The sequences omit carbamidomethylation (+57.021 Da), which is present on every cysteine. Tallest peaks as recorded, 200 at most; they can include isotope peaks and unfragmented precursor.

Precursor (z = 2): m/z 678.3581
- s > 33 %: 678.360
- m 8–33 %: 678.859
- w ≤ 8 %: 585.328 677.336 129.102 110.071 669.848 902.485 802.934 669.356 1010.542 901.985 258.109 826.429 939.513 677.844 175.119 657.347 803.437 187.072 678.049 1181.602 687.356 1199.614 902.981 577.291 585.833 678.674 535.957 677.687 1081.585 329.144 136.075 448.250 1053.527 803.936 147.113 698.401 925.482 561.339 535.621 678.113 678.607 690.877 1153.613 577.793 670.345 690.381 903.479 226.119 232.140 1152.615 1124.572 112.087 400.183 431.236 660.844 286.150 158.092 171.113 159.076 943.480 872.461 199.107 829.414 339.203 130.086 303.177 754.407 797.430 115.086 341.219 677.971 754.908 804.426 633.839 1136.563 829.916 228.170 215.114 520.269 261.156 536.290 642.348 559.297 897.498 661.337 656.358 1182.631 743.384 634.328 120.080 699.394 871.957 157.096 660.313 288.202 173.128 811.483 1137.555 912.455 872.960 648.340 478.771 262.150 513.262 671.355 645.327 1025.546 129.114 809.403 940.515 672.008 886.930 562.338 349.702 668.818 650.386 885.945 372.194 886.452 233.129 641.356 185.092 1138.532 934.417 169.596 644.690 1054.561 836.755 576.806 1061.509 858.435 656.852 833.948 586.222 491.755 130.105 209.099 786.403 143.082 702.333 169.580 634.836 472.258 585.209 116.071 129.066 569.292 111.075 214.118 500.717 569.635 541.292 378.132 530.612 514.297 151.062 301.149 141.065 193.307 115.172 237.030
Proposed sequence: GEAAALRQQQAGR
Chance of being right: 0.99
PTMs: none; Mass error: -3.6 ppm; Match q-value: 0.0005; Precursor neutral mass: 1354.702 Da; Termini: one end was not made by the enzyme; Residues the ladder does not order: G1-E2
Assigned peaks: Imm-R-NH3 112.09, AA-CO internal 115.09, AG internal 129.07, Imm-R 129.11, AA internal 143.08, y1-NH3 158.09, a2 159.08, y1 175.12, b2 187.07, AAA internal 214.12, y2-NH3 215.11, y2 232.14, b3 258.11, y3-NH3 286.15, a4 301.15, y3 303.18, b4 329.14, b5 400.18, y4 431.24, y8^2 478.77, b6 513.26, y9^2 514.30, y10-NH3^2 541.29, y5 559.30, y11-NH3^2 576.81, y11^2 585.33, y11^2 M+1 585.83, b7 669.36, prec-NH3^2 669.85, prec-NH3^2 M+1 670.35, prec^2 678.36, prec^2 M+1 678.86, y6 687.36, b8 797.43, y7-NH3 826.43, b9 925.48, y8-NH3 939.51, y8-NH3 M+1 940.52, y9-NH3 1010.54, a10 1025.55, b10 1053.53, y10-NH3 1081.59, b11 1124.57, y11-NH3 1152.62, a12 1153.61, b12 1181.60

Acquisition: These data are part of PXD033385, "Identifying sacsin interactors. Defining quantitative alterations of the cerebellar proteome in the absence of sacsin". Organisms in this study: Homo sapiens and Mus musculus. Mouse cerebellum lysed in 8 M urea, in-solution trypsin digestion, label-free nLC-ESI-MS/MS on Orbitrap Exploris 480; sacsin immunoprecipitation eluates from differentiated SH-SY5Y cells analysed on Q Exactive HF. Recorded for this sample: strain: C57BL/6; material: cerebellum; genotype: wild type; extract: whole tissue lysate (8 M urea); method: Orbitrap Exploris 480. Digestion enzyme: trypsin. MS2 fragmentation method: HCD.